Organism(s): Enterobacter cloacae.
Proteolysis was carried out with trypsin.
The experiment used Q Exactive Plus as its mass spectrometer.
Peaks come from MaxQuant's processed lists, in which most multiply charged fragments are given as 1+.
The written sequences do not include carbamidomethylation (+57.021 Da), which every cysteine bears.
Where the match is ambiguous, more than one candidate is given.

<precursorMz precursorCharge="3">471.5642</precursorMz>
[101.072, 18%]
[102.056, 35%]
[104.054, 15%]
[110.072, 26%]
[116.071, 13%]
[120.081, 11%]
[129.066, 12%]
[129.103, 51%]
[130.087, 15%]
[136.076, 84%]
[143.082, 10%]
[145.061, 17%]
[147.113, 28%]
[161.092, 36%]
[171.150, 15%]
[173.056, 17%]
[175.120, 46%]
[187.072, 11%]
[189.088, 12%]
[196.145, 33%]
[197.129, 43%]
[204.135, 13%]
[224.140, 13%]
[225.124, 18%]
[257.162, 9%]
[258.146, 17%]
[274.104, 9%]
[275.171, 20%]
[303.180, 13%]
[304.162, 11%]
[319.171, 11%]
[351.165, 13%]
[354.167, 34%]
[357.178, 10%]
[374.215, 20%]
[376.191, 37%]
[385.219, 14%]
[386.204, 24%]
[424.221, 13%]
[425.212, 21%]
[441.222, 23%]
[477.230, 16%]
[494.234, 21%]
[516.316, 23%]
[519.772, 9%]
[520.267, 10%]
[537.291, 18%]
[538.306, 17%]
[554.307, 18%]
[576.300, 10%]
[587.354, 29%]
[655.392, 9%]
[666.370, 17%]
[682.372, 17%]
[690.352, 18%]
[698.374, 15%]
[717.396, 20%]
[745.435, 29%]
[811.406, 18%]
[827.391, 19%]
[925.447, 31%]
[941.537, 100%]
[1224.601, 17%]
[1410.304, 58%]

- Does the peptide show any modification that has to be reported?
  No.

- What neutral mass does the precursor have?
  Computed: 1411.671 Da. Method: (m/z − 1.00728) × 3.

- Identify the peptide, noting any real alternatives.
  #1 TSGELNEQLHER (confident, 99%)

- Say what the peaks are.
  - 101.072: Imm-Q
- 102.056: Imm-E
- 110.072: Imm-H
- 161.092: a2+
- 175.120: y1+
- 189.088: b2+
- 304.162: y2+
- 441.222: y3+
- 519.772: y8++
- 554.307: y4+
- 811.406: y6+
- 925.447: y7+
- 1224.601: y10+

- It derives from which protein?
  Thiol:disulfide oxidoreductase (WP5S18C02_41920, A0A6S5JQI6), residues 262 to 273; number of other genes with the same peptide: 4.

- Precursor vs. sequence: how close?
  Expected m/z 471.5637; deviation +1.1 ppm.

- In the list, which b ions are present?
  b2.